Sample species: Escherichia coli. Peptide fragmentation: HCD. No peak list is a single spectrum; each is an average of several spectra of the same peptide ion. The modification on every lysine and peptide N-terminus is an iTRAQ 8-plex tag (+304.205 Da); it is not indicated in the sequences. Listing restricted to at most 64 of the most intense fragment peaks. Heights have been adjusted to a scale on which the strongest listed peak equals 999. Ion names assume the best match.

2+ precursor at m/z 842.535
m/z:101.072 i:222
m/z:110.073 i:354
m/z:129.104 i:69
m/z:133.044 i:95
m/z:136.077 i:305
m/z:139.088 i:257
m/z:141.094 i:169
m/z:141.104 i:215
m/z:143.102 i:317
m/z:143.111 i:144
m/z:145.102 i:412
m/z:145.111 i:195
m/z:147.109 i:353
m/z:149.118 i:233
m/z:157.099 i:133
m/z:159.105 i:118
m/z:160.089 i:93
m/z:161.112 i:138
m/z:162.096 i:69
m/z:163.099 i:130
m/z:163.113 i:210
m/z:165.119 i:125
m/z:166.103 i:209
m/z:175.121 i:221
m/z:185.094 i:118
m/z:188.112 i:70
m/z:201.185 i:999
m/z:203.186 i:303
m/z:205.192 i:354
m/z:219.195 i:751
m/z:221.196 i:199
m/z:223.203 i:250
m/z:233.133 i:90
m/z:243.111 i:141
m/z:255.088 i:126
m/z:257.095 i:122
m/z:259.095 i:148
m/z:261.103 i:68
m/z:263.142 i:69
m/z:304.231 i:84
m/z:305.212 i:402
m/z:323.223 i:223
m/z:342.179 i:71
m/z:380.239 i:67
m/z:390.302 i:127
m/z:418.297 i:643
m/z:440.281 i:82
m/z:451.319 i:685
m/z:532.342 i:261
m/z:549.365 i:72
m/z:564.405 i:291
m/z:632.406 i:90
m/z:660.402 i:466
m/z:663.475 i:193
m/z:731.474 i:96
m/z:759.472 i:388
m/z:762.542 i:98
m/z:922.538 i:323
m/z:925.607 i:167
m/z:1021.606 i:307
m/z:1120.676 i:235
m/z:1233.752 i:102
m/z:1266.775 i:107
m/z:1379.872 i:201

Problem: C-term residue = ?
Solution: Lysine, symbol K.

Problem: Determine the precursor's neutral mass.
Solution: Taking the proton mass 1.00728 off the m/z and then multiplying by 2 gives 1683.055 Da.

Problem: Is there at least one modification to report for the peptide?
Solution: No, none.

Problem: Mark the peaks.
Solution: 451.319 = y1 +K | 564.405 = y2 +L | 663.475 = y3 +V | 762.542 = y4 +V | 925.607 = y5 +Y | 1266.775 = y8 +NQV | 418.297 = b1 +I | 532.342 = b2 +N | 660.402 = b3 +Q | 759.472 = b4 +V | 922.538 = b5 +Y | 1021.606 = b6 +V | 1120.676 = b7 +V | 1233.752 = b8 +L | 390.302 = a1 | 632.406 = a3 | 731.474 = a4 | 342.179 = internal NQV | 101.072 = immonium Q | 136.077 = immonium Y | 305.212 = intact tag

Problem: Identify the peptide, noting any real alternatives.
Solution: INQVYVVLK
Certainty: 99%

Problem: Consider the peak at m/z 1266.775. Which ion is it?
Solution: The peak at m/z 1266.775 is assigned to y8, which represents the last 8 residues (NQVYVVLK), charge 1+.

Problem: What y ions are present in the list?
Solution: y1, y2, y3, y4, y5 and y8.

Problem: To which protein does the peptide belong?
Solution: Ribosome hibernation promoting factor (hpf, P0AFX0), residues 34 to 42.

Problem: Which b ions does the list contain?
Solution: b1, b2, b3, b4, b5, b6, b7 and b8.